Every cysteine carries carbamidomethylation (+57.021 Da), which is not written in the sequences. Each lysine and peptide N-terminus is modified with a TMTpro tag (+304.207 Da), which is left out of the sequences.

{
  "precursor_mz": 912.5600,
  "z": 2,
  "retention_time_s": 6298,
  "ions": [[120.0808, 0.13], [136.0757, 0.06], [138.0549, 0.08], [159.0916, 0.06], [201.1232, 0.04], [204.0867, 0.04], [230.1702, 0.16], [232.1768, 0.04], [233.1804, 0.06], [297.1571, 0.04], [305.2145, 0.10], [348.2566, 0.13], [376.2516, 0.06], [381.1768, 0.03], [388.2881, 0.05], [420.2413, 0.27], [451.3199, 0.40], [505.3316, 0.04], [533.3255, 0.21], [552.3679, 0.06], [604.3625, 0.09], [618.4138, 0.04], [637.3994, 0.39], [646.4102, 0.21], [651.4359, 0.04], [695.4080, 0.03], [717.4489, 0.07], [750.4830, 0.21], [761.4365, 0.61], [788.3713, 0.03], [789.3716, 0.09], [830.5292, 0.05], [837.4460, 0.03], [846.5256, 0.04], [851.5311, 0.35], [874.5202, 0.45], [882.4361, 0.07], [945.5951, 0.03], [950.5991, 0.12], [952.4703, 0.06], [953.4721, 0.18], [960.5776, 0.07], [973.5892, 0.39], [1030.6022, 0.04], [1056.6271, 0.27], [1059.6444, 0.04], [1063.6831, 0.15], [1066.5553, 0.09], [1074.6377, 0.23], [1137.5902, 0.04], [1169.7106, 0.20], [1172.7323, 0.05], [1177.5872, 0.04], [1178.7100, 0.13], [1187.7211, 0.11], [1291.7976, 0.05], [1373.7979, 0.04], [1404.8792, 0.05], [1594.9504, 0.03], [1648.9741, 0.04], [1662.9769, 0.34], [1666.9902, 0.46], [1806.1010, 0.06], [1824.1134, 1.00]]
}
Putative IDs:
1. DLIDLVTLWK [0.99]
Intensity explained: 68%; Backbone bonds with an ion: 9 of 9; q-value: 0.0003; Precursor neutral mass: 1823.105 Da; Stretches of unproven order: none
Fragment matches:
* 159.0916 = imm. W
* 201.1232 = int VT
* 305.2145 = tag ion
* 420.2413 = b(1)
* 451.3199 = y(1)
* 505.3316 = a(2)
* 533.3255 = b(2)
* 618.4138 = a(3)
* 637.3994 = y(2)
* 646.4102 = b(3)
* 750.4830 = y(3)
* 761.4365 = b(4)
* 846.5256 = a(5)
* 851.5311 = y(4)
* 874.5202 = b(5)
* 945.5951 = a(6)
* 950.5991 = y(5)
* 973.5892 = b(6)
* 1056.6271 = b(7)-H2O
* 1063.6831 = y(6)
* 1074.6377 = b(7)
* 1169.7106 = b(8)-H2O
* 1178.7100 = y(7)
* 1187.7211 = b(8)
* 1291.7976 = y(8)
* 1373.7979 = b(9)
* 1404.8792 = y(9)
* 1824.1134 = precursor

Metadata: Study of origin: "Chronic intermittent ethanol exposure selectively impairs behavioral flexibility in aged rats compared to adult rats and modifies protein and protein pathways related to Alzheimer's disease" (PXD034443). Organism of origin: Rattus norvegicus. Sample conditions: material: hippocampus; time: young adult (8 weeks old at start); tmt mix: ethanol gavage and water gavage rats; fraction: 18. Proteins were subjected to digestion with trypsin. Measured on Q Exactive HF.